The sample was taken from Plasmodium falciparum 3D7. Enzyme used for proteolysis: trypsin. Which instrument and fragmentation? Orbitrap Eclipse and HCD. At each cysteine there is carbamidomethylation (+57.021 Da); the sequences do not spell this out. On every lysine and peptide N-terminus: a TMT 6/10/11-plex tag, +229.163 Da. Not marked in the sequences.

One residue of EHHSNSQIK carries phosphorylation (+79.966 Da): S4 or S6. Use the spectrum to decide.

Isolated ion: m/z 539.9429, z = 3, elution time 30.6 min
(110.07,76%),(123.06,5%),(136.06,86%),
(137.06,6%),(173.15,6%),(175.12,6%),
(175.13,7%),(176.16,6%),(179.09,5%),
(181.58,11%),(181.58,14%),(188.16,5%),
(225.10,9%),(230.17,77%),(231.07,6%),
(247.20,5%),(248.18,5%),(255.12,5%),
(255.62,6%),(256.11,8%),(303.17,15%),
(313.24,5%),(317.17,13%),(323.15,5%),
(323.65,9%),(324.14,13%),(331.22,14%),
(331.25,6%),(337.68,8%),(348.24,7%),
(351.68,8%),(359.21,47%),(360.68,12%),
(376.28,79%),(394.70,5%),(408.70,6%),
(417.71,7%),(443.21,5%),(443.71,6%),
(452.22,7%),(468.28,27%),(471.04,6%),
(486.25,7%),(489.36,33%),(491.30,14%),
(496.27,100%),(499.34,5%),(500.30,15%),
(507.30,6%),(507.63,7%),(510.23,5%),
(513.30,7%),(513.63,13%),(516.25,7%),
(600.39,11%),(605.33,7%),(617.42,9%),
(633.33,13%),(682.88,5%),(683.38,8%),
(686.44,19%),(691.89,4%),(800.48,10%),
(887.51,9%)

Assigned site S6: EHHSNS(+79.97)QIK. b4^2 at 360.68 and b5^2 at 417.71 can be matched with the modification on S6, but not with it on S4.

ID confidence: 90%
Other possibilities: EHHS(+79.97)NSQIK [10%]
Identified fragments (best match): 110.07 [imm(H)]; 225.10 [internal HS]; 230.17 [cleaved tag]; 317.17 [b3^2]; 331.22 [a1]; 351.68 [b4-H2O^2]; 359.21 [b1]; 360.68 [b4^2]; 376.28 [y1]; 408.70 [b5-H2O^2]; 417.71 [b5^2]; 452.22 [b6-H3PO4^2]; 468.28 [a2]; 489.36 [y2]; 496.27 [b2]; 516.25 [b7-H3PO4^2]; 600.39 [y3-NH3]; 605.33 [a3]; 617.42 [y3]; 633.33 [b3]; 686.44 [y4-H3PO4]; 800.48 [y5-H3PO4]; 887.51 [y6-H3PO4]